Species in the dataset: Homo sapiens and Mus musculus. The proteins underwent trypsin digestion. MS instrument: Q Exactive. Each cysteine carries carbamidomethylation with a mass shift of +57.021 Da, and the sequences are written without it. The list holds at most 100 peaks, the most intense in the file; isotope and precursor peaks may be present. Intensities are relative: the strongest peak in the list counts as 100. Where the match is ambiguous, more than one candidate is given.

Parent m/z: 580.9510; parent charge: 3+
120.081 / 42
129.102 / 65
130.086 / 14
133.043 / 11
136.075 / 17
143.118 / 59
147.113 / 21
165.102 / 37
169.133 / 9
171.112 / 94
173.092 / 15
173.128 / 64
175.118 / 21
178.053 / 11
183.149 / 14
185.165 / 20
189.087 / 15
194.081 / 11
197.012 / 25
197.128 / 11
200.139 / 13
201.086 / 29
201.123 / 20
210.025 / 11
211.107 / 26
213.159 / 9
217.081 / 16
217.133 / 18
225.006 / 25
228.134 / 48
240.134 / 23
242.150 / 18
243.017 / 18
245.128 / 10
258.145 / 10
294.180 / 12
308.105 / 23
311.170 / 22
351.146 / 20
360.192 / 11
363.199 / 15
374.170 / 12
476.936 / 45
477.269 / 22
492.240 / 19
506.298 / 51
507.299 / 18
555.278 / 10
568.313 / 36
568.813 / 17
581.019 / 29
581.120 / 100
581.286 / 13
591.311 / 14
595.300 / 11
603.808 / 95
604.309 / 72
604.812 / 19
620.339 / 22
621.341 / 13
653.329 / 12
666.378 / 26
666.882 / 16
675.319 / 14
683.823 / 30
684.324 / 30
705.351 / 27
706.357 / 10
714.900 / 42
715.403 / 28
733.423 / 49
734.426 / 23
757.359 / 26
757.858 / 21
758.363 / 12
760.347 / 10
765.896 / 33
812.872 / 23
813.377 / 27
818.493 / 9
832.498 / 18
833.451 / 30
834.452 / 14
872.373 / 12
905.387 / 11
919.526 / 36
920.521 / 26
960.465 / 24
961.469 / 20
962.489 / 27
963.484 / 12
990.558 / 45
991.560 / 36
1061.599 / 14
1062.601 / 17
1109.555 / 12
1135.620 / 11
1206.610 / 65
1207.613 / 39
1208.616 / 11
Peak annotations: 175.12 -> y1; 363.20 -> y3; 492.24 -> y4; 591.31 -> y5; 705.35 -> y6; 833.45 -> y7; 962.49 -> y8; 1109.56 -> y9; 555.28 -> y9^2; 1206.61 -> y10; 603.81 -> y10^2; 683.82 -> y11^2; 757.36 -> y12^2; 228.13 -> b2; 595.30 -> y10-NH3^2; 812.87 -> y13-NH3^2; 211.11 -> b2-NH3; 200.14 -> a2; 374.17 -> PFE internal; 120.08 -> imm F; 133.04 -> imm C(cam); 604.31 -> y10^2+i; 604.81 -> y10^2+2i; 684.32 -> y11^2+i; 706.36 -> y6+i; 757.86 -> y12^2+i; 758.36 -> y12^2+2i; 813.38 -> y13-NH3^2+i; 834.45 -> y7+i; 1207.61 -> y10+i; 1208.62 -> y10+2i
Ranking: {"VQFCPFEKNVESTR": "very strong, 99%"}
Monoisotopic mass: 1739.8301 Da; Precursor error: +0.6 ppm; Explained intensity: 33%; Backbone bonds with an ion: 11 of 13; Stretches of unproven order: V1-Q2, S12-T13
Probably co-isolated: VAASVLNPYVK [z=2] - 147.11 -> y1; 171.11 -> b2; 242.15 -> b3; 506.30 -> y4; 620.34 -> y5; 733.42 -> y6; 919.53 -> y8; 990.56 -> y9; 1061.60 -> y10